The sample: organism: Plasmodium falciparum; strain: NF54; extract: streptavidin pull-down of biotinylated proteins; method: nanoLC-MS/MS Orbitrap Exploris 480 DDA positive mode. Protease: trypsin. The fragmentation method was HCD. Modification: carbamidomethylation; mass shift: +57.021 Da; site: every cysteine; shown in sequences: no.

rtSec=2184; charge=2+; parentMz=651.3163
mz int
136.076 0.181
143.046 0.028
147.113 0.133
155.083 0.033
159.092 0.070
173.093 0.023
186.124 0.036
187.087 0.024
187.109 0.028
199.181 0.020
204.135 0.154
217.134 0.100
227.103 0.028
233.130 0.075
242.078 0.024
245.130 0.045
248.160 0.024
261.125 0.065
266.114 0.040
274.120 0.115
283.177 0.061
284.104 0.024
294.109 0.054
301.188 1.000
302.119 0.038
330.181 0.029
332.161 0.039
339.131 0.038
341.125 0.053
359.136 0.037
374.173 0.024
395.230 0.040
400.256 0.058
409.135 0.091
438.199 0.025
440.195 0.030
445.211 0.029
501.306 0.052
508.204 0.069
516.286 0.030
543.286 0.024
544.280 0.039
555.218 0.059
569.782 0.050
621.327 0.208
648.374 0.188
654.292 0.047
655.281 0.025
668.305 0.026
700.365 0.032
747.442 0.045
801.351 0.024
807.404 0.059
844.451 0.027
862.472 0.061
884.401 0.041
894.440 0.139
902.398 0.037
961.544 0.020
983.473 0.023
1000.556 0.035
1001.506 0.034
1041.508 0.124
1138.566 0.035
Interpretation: YPFSWPEFTK
P(correct): 99%
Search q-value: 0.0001; Order not fixed by the main ion series: P6-E7
Peak annotations:
y5: 621.327
immonium Y: 136.076
y7: 894.440
y1: 147.113
y8: 1041.508
a2: 233.130
immonium W: 159.092
b2: 261.125
y6: 807.404
y9++: 569.782
y3: 395.230
int PFS: 332.161
y9: 1138.566
y2: 248.160
int PEF: 374.173